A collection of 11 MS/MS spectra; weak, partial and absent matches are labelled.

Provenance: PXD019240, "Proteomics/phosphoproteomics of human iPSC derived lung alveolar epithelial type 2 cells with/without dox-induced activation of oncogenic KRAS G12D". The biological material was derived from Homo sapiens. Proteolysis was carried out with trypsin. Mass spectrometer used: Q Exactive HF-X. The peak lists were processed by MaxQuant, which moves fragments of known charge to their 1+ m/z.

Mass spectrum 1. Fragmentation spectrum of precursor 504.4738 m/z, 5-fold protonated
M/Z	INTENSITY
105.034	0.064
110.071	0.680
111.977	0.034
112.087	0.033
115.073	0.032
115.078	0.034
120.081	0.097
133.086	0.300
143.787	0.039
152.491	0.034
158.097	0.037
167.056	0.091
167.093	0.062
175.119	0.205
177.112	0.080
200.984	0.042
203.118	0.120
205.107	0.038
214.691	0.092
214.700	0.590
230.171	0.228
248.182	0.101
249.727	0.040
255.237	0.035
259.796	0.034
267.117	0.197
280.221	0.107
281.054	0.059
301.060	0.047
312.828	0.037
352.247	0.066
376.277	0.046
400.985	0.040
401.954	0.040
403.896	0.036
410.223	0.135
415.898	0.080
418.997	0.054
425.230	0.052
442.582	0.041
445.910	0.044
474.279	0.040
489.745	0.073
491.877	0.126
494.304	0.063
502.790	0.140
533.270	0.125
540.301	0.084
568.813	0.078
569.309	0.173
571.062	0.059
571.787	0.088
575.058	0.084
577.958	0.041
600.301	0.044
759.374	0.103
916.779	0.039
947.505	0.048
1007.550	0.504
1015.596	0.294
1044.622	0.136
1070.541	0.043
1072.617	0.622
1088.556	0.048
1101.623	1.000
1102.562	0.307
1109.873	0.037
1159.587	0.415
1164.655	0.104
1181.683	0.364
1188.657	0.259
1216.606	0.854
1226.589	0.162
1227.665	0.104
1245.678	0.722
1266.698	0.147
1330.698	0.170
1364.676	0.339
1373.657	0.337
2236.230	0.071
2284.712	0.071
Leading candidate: [TMT6plex]-K[TMT6plex]GSM[Oxidation]SNGHGSPGEK[TMT6plex]AGSAR
Chance of being right: 90%
Assignments:
110.071 imm. H
112.087 imm. R-17
175.119 y1
230.171 cleaved tag
415.898 y11^3+
425.230 b8^3+
474.279 y7^2+
502.790 y8^2+
540.301 b6^2+
568.813 b7^2+
1015.596 b6-64
1072.617 b7-64
1101.623 y9
1188.657 y10
1227.665 y11-18
1245.678 y11
1266.698 b9-64
1330.698 b9

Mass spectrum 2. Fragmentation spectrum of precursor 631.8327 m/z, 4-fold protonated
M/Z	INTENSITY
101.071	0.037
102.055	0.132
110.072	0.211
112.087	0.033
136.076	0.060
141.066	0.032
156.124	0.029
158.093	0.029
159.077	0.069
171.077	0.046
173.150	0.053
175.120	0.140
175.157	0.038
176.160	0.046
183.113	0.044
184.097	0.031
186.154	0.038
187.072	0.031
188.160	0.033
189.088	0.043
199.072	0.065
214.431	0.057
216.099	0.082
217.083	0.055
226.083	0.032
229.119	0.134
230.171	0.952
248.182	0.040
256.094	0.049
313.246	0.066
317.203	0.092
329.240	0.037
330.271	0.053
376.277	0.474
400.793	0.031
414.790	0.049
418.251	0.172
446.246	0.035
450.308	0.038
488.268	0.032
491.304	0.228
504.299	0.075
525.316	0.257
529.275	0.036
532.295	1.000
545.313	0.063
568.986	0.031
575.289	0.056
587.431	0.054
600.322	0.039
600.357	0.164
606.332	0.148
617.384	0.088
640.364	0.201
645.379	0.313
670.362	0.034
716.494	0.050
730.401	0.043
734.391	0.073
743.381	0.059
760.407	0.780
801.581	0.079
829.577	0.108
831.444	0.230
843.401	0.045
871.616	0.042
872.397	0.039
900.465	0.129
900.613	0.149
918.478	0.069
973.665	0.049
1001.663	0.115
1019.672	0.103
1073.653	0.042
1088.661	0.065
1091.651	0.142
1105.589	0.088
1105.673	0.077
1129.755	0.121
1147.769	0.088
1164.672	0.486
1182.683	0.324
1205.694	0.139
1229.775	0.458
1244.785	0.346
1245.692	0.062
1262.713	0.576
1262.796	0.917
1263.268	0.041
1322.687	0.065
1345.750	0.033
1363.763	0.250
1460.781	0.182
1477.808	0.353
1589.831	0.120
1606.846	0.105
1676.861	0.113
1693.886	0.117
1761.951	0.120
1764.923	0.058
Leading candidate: [TMT6plex]-STNLDASENTGNK[TMT6plex]QDDK[TMT6plex]
Chance of being right: 99%
Assignments:
101.071 imm. Q
102.055 imm. E
141.066 int. AS-18
159.077 int. AS
187.072 int. DA
189.088 int. SE-28
199.072 int. SE-18
216.099 int. TN
217.083 int. SE
229.119 int. LD
230.171 cleaved tag
317.203 b1
376.277 y1
418.251 b2
491.304 y2
504.299 a3
532.295 b3
606.332 y3
617.384 a4
645.379 b4
730.401 y9-18^2+
734.391 y4
743.381 b5-17
760.407 b5
831.444 b6
900.465 b7-18
918.478 b7
1091.651 y5
1205.694 y6
1245.692 y7-17
1262.713 y7
1345.750 y8-18
1363.763 y8
1460.781 y9-17
1477.808 y9
1589.831 y10-17
1606.846 y10
1676.861 y11-17
1693.886 y11
1764.923 y12

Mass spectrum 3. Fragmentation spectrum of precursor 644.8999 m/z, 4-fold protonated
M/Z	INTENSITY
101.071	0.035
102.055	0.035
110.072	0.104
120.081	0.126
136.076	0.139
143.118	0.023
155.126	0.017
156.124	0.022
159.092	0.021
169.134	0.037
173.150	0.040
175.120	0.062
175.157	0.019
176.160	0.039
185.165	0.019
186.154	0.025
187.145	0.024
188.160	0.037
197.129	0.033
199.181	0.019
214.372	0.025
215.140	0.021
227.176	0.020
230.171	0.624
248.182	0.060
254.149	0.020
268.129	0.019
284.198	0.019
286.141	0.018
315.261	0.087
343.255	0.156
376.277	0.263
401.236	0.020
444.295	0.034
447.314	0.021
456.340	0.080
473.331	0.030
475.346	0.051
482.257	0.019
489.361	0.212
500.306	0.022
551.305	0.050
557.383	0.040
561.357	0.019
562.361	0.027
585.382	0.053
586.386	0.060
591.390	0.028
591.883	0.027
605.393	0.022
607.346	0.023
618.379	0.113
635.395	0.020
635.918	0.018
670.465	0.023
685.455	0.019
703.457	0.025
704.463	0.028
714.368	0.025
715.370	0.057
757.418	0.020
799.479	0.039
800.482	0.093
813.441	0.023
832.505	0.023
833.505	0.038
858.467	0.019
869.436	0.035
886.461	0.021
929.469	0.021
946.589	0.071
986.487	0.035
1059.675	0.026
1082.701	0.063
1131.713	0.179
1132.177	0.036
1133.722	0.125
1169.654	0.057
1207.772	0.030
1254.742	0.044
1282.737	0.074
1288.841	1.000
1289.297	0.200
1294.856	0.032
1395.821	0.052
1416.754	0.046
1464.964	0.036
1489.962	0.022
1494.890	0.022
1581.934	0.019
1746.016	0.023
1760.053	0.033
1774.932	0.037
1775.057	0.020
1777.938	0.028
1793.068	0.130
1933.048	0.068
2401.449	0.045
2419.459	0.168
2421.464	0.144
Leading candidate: [TMT6plex]-EGANREILGIIVSYK[TMT6plex]VK[TMT6plex]
Chance of being right: 90%
Assignments:
102.055 imm. E
136.076 imm. Y
230.171 cleaved tag
376.277 y1
475.346 y2
591.390 y6^2+
757.418 b5
858.467 a6
869.436 b6-17
886.461 b6
1082.701 y5
1169.654 b9
1254.742 a10
1282.737 b10
1294.856 y7
1395.821 b11
1464.964 y9
1494.890 b12
1581.934 b13

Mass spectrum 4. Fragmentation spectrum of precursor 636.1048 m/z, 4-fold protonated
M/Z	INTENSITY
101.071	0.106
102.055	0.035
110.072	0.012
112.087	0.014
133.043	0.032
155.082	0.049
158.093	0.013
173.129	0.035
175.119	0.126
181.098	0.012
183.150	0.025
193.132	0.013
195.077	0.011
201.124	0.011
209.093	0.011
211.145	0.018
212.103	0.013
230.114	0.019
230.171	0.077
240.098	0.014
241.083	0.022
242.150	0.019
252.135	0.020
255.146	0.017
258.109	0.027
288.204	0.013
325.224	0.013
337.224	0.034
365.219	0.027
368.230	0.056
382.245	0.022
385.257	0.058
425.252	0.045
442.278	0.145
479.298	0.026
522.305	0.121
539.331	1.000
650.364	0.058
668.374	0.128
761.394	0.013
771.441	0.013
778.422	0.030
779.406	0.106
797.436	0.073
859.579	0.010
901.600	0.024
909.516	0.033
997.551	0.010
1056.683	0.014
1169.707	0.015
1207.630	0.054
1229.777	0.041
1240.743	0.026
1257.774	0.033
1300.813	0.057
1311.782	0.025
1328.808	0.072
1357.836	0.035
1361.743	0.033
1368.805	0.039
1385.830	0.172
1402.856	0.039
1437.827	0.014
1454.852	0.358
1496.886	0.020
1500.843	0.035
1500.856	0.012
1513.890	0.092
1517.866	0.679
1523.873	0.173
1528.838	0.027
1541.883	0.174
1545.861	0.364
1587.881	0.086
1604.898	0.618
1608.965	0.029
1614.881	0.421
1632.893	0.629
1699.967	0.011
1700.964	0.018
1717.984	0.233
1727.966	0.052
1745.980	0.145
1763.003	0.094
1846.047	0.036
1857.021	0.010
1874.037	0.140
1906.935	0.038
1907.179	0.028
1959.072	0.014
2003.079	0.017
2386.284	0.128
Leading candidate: [TMT6plex]-TGK[TMT6plex]RPTSAAGC[Carbamidomethyl]SLQEPGPLR
Chance of being right: 99%
Assignments:
101.071 imm. Q
102.055 imm. E
112.087 imm. R-17
133.043 imm. C(cam)
155.082 int. PG
158.093 y1-17
173.129 int. SL-28
175.119 y1
183.150 int. PL-28
193.132 y3^2+
201.124 int. SL
211.145 int. PL
212.103 int. SAA-18
230.114 int. SAA
230.171 cleaved tag
240.098 int. QE-18
242.150 int. LQ
252.135 int. PGP
258.109 int. QE
288.204 y2
365.219 int. PGPL
368.230 y3-17
385.257 y3
425.252 y4-17
442.278 y4
522.305 y5-17
539.331 y5
650.364 y6-18
668.374 y6
778.422 y7-18
779.406 y7-17
901.600 b4
909.516 y8
1169.707 b7-17
1229.777 a8
1240.743 b8-17
1257.774 b8
1300.813 a9
1311.782 b9-17
1328.808 b9
1357.836 a10
1368.805 b10-17
1385.830 b10
1517.866 a11
1528.838 b11-17
1545.861 b11
1604.898 a12
1614.881 b12-18
1632.893 b12
1717.984 a13
1727.966 b13-18
1745.980 b13
1846.047 a14
1857.021 b14-17
1874.037 b14
2003.079 b15

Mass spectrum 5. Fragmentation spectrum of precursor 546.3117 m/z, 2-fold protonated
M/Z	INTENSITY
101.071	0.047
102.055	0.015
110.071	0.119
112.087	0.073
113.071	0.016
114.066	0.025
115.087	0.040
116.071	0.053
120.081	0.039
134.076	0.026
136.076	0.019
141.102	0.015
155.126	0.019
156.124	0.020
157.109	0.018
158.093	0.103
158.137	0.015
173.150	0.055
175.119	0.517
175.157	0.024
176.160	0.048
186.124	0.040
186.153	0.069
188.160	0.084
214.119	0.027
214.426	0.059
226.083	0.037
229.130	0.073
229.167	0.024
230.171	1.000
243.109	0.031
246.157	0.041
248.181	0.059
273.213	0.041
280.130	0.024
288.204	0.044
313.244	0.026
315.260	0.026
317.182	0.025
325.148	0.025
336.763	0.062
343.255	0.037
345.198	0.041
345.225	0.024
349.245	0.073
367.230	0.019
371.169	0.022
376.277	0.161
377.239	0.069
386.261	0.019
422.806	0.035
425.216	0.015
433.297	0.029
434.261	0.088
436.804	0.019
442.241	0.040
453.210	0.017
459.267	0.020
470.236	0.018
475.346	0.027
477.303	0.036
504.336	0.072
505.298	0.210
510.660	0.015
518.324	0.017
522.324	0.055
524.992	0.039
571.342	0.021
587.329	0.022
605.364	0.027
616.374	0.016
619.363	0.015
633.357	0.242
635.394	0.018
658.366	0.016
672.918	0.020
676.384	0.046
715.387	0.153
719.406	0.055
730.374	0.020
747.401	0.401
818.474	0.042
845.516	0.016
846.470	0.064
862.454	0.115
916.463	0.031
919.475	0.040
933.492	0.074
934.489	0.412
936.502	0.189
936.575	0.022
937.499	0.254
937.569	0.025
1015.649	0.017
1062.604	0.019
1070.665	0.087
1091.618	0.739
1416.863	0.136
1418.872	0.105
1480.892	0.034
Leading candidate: [TMT6plex]-FGAQNVAR
Chance of being right: 95%
Assignments:
101.071 imm. Q
112.087 imm. R-17
120.081 imm. F
157.109 y1-18
158.093 y1-17
175.119 y1
229.130 y2-17
230.171 cleaved tag
246.157 y2
345.225 y3
349.245 a1
371.169 int. GAQN
377.239 b1
434.261 b2
442.241 y4-17
459.267 y4
477.303 a3
505.298 b3
587.329 y5
605.364 a4
633.357 b4
658.366 y6
715.387 y7
719.406 a5
730.374 b5-17
747.401 b5
818.474 a6
846.470 b6
1091.618 parent

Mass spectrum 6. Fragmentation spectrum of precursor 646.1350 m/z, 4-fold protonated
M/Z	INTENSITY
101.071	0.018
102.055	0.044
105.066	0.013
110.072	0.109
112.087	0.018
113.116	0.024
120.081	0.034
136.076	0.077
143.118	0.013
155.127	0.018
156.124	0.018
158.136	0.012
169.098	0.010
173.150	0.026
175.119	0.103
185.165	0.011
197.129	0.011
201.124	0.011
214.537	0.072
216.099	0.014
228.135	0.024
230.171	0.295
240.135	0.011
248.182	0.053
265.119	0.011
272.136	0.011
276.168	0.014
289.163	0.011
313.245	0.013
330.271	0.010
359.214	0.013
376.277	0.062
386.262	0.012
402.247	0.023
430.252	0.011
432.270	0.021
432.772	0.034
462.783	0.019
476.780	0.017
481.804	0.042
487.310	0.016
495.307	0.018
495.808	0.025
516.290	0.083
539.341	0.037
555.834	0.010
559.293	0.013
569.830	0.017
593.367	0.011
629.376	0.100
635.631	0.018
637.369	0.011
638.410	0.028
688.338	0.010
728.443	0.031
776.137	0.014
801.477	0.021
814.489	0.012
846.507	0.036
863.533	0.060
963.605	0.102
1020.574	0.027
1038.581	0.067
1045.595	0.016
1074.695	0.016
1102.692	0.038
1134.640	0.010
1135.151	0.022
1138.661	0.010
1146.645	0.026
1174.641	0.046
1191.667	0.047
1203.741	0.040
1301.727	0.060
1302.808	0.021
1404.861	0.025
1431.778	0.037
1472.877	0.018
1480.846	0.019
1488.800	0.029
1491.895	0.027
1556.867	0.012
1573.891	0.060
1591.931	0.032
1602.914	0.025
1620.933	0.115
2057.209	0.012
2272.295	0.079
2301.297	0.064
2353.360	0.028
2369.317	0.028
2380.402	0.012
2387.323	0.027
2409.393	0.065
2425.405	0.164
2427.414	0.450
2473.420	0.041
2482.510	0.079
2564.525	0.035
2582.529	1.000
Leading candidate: not identified

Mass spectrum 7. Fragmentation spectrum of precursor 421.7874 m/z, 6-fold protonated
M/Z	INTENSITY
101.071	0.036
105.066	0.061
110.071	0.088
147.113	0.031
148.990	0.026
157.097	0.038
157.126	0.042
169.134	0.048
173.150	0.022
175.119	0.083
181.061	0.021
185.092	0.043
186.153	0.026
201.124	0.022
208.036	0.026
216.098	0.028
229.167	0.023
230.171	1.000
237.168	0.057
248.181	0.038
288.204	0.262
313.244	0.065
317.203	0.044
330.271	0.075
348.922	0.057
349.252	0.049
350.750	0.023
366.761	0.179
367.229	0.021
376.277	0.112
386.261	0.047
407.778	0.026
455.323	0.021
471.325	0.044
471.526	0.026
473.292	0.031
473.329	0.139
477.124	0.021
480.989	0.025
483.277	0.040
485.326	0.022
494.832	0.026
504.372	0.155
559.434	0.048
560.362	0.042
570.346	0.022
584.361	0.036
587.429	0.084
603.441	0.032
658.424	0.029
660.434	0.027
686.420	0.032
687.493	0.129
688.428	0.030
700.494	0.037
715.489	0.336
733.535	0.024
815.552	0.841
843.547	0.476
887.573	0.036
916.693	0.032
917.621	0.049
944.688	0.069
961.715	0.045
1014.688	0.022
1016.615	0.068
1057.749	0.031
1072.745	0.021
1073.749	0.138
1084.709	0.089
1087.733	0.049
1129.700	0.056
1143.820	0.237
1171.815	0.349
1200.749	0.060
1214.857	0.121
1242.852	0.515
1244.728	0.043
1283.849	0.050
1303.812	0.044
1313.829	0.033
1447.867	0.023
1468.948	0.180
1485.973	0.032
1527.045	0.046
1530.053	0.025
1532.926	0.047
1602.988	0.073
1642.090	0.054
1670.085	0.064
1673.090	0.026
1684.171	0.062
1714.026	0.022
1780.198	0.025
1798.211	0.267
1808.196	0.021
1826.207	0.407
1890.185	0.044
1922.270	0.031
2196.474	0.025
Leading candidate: not identified

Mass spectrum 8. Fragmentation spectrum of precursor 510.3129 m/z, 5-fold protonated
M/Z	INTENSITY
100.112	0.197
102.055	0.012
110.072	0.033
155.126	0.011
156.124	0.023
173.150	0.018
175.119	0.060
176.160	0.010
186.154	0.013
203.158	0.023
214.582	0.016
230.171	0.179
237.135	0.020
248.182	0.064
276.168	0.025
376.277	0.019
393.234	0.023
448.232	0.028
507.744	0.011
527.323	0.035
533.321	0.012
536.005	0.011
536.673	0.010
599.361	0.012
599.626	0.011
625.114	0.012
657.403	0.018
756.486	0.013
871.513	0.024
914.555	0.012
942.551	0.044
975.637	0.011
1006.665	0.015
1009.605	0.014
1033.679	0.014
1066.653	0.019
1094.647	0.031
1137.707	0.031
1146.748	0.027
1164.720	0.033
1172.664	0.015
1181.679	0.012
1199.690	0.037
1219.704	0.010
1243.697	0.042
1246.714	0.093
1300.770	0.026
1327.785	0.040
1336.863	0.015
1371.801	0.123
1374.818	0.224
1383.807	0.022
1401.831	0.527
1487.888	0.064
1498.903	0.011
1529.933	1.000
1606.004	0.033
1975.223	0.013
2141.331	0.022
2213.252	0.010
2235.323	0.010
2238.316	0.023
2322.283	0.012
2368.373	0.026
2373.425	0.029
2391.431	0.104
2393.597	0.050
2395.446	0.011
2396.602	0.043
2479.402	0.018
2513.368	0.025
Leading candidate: unknown

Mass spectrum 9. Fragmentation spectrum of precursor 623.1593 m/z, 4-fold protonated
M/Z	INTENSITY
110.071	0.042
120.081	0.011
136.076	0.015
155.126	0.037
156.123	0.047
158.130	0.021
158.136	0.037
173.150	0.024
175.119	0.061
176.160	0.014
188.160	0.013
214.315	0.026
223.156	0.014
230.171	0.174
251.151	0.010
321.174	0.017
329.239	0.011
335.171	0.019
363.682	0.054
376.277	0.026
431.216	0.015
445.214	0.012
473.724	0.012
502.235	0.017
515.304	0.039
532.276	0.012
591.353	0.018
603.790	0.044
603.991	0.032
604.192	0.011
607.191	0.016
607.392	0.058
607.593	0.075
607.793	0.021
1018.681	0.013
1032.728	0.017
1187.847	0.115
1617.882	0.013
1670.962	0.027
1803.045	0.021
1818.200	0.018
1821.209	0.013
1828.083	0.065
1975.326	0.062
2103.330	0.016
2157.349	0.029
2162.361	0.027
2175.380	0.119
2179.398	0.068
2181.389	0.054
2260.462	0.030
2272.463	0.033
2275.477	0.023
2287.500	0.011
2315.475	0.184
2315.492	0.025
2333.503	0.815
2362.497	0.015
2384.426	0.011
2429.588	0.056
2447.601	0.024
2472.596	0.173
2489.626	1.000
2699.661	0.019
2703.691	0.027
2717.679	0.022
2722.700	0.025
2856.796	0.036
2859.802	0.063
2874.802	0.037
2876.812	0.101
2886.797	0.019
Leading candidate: unassigned

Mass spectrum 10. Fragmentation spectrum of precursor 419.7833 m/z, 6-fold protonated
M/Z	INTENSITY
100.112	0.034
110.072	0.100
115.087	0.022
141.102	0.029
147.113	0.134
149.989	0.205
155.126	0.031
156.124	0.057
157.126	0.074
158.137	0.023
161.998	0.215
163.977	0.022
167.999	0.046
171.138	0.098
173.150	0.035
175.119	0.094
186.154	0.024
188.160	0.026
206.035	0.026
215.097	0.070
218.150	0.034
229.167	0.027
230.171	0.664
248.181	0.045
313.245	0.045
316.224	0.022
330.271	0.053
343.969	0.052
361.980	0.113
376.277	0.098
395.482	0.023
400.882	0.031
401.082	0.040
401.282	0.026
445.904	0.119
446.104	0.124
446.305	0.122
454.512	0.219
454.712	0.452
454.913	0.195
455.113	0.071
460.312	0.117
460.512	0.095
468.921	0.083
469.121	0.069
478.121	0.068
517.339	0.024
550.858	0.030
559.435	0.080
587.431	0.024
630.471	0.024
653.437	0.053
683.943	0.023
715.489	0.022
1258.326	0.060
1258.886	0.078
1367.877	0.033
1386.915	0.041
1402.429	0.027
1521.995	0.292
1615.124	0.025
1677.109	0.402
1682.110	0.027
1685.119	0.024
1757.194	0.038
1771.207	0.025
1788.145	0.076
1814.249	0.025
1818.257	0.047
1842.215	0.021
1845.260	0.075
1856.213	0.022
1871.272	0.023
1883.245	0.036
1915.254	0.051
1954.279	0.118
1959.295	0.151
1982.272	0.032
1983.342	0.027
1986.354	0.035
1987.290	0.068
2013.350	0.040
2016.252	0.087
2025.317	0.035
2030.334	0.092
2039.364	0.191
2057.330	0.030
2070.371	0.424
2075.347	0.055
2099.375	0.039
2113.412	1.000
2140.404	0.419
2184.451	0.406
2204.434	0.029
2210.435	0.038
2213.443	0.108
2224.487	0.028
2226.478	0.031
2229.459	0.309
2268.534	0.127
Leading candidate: unknown

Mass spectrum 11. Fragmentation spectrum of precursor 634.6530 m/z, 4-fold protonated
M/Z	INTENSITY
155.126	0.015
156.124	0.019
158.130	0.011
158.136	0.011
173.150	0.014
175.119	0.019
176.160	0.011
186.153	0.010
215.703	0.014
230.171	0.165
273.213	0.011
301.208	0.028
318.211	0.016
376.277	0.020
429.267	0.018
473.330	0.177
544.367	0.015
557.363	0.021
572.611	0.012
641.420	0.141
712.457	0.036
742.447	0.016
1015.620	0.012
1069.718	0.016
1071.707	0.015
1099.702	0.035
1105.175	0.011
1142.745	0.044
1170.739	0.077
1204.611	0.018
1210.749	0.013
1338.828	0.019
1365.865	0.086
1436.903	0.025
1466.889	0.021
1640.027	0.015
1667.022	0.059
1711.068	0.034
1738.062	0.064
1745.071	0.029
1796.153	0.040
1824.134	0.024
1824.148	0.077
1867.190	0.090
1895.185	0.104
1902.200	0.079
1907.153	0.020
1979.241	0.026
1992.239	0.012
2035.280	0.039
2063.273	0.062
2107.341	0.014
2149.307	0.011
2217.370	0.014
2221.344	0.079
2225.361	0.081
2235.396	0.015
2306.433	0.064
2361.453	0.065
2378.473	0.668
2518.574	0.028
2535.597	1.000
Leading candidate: no confident match